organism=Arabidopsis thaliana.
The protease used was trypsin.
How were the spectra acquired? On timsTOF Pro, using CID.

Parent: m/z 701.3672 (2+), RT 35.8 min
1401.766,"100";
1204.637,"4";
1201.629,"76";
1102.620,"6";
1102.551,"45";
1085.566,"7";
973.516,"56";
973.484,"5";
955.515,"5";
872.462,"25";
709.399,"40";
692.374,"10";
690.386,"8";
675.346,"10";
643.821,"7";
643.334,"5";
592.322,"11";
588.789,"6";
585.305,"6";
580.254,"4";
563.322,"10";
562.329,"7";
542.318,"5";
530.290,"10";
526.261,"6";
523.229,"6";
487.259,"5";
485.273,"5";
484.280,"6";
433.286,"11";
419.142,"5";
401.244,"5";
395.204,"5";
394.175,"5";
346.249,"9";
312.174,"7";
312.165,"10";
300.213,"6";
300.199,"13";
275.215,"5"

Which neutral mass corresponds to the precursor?
1400.720 Da, where the mass equals 2 times (m/z − 1.00728).

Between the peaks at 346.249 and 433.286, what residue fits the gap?
A difference of 87.037 is observed; it matches serine (S), residue mass 87.032.

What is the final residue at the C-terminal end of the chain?
K, that is, lysine.

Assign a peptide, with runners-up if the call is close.
SLVETYFESAKK (0.99)

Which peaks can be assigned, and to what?
1201.629 y10, 973.516 y8, 1102.551 y9, 709.399 y6, 872.462 y7, 300.199 b3, 433.286 y4, 675.346 b6-H2O, 530.290 b5, 692.374 prec-H2O^2, 346.249 y3, 562.329 y5, 275.215 y2, 487.259 y8^2, 955.515 y8-H2O

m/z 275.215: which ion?
m/z 275.215 corresponds to y2, i.e. the last 2 residues (KK), charge 1+.

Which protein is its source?
UPF0496 protein At3g28290 (At3g28290, P0DI78), residues 96 to 107 (not unique: other genes encoding it, 3).